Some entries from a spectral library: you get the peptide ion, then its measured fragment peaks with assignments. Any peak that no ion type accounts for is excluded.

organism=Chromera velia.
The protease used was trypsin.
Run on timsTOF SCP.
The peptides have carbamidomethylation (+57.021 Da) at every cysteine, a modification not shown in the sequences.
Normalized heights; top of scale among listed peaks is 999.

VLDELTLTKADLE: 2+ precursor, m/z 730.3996
mass 261.143; I 596; assignment y2
mass 301.184; I 416; assignment TKA internal
mass 328.182; I 168; assignment b3
mass 358.161; I 552; assignment y3-H2O
mass 457.225; I 329; assignment b4
mass 542.317; I 292; assignment a5
mass 570.317; I 459; assignment b5
mass 575.304; I 999; assignment y5
mass 676.348; I 751; assignment y6
mass 890.489; I 354; assignment y8
mass 1003.562; I 205; assignment y9
mass 1132.596; I 37; assignment y10
mass 1199.641; I 261; assignment b11
Confidence: 98%